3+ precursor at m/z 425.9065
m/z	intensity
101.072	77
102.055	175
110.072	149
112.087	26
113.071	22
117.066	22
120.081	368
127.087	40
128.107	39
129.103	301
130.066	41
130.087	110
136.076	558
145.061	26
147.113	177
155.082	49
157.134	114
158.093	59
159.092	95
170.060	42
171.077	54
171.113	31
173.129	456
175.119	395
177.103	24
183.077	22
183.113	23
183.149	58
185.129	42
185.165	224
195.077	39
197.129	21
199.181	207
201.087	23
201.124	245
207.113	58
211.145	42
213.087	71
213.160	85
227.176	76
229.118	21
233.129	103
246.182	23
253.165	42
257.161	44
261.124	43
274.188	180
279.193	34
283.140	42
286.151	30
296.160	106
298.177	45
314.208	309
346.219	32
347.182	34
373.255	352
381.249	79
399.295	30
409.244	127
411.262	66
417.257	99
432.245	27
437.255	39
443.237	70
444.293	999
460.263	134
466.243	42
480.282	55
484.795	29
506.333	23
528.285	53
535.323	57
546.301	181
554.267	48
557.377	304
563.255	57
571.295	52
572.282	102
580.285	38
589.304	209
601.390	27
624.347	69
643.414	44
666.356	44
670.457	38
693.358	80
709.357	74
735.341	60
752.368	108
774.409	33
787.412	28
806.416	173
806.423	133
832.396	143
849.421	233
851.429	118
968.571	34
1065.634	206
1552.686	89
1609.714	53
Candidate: TVLIPYENK(+43.01)R (90%)
PTMs: carbamylation on K9 | Elemental formula: C57H94N16O17 | Monoisotopic mass: 1274.6983 Da | Precursor mass error: -0.5 ppm | Backbone bonds with an ion: 8 of 9 | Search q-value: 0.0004 | Neutral mass: 1274.698 Da
Peak identities:
102.055 → Imm-E
112.087 → Imm-R-NH3
136.076 → Imm-Y
158.093 → y1-NH3
173.129 → a2
175.119 → y1
183.113 → b2-H2O
201.124 → b2
286.151 → y4-H2O 2+
314.208 → b3
346.219 → y2
443.237 → y3-NH3
460.263 → y3
506.333 → b5-H2O
571.295 → y4-H2O
572.282 → y4-NH3
589.304 → y4
735.341 → y5-NH3
752.368 → y5
832.396 → y6-NH3
849.421 → y6

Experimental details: The sample comes from Enterobacter cloacae. Sample details: strain: ATCC 23355; material: cell lysate; extract: streptavidin enrichment of click-labelled proteins. For digestion, trypsin was used. The peptides were measured on Q Exactive Plus. Charge deconvolution was applied to those fragments whose charge was readable.